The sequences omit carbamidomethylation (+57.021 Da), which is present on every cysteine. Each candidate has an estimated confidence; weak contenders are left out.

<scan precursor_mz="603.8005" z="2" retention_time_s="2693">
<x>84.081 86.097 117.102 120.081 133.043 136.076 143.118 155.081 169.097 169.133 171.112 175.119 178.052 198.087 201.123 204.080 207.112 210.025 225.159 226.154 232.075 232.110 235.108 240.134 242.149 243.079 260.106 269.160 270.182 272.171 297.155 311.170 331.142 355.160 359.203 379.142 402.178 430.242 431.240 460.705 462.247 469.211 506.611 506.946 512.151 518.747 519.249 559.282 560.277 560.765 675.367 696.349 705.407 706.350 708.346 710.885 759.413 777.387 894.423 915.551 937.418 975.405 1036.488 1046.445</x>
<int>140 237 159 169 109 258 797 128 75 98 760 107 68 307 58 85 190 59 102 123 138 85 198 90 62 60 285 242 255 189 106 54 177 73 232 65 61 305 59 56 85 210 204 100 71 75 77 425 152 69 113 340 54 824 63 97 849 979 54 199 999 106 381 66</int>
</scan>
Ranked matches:
* GIVCAFEASPR - 99%
PTMs: only the fixed ones | Calculated mass: 1205.5863 Da | Precursor error: +0.1 ppm | Bond coverage: 9 of 10 | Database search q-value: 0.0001 | Protein match: Sll1530 protein (sll1530, P74357) | Protein's organism: Synechocystis sp. | Neutral mass: 1205.586 Da | Residues whose order the peaks leave open: G1-I2
Fragment assignments: immonium L/I at 86.097 | immonium F at 120.081 | immonium C(cam) at 133.043 | a2 at 143.118 | b2 at 171.112 | y1 at 175.119 | internal CA-CO at 204.080 | internal CA at 232.075 | internal VC-CO at 232.110 | internal VC at 260.106 | b3 at 270.182 | y2 at 272.171 | internal VCA at 331.142 | y3 at 359.203 | internal CAF at 379.142 | y4 at 430.242 | y8^2 at 469.211 | y9^2 at 518.747 | y9^2 isotope at 519.249 | y5 at 559.282 | y6 at 706.350 | y7 at 777.387 | y8 at 937.418 | y9 at 1036.488

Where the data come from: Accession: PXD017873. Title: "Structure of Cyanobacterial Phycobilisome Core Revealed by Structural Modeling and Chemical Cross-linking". The sample was sourced from Synechocystis sp. PCC 6803 substr. GT-S. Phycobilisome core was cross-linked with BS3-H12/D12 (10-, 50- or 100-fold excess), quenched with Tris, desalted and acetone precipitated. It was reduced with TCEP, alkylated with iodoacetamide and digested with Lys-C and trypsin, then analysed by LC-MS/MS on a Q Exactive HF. Sample details: treatment: BS3 chemical cross-linking. The enzyme used for digestion was trypsin. MS instrument: Q Exactive HF.